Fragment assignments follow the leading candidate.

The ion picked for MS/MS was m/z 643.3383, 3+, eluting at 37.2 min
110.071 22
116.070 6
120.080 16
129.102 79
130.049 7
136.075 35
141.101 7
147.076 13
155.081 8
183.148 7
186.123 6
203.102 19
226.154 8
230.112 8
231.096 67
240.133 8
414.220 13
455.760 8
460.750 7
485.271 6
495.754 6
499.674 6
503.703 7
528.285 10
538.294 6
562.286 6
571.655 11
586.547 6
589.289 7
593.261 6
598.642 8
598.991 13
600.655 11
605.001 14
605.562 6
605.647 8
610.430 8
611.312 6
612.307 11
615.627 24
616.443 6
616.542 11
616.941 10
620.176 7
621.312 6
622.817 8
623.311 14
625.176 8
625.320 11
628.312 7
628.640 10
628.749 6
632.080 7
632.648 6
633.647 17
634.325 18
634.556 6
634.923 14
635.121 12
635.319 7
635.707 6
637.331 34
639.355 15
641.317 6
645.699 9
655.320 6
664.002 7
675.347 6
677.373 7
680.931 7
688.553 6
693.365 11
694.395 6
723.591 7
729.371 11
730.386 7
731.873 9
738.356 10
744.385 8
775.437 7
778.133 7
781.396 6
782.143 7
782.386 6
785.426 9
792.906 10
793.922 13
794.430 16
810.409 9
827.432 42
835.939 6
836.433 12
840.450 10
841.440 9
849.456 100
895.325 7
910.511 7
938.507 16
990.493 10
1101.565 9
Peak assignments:
y(2)	231.10
y(7)	730.39
y(8)	827.43
y(8) 2+	414.22
y(9)	990.49
y(9) 2+	495.75
y(14) 2+	835.94
b(6)	775.44
b(7)	938.51
b(8)	1101.57
b(14) 2+	849.46
y(6)-NH3	612.31
y(8)-NH3	810.41
b(2)-H2O	240.13
b(7)-H2O 2+	460.75
b(14)-H2O 2+	840.45
a(7)	910.51
prec-H2O 3+	637.33
immonium Y	136.08
y(14) 2+ M+1	836.43
Best candidate: EKYRVVYYPTRGGKPD
ID confidence: fairly confident, 90%
Molecular formula: C88H134N24O25
Calculated monoisotopic mass: 1926.9952 Da
Bonds covered: 6 of 15
Protein: Collagen alpha-1(XIV) chain (COL14A1, Q05707)
Neutral mass: 1926.993 Da
Residues the ladder does not order: E1-K2, Y3-V6, T10-K14, P15-D16

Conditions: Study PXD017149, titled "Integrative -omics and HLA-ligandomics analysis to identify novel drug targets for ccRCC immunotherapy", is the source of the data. Sample organism: Homo sapiens. HLA class I (W6/32) and class II (Tü39, L243) peptide complexes immunoaffinity purified from tissue; peptides analysed by reversed-phase nanoLC-MS/MS on LTQ Orbitrap, five technical replicates per sample; Proteome Discoverer search, unspecific cleavage, 5% FDR. Recorded for this sample: material: tumor tissue; clinical group: clear cell renal cell carcinoma; extract: HLA class II peptides (Tü39 and L243 immunoprecipitation). The experiment did not involve protease digestion of the sample. The measurements used LTQ Orbitrap as the mass spectrometer and HCD for fragmentation.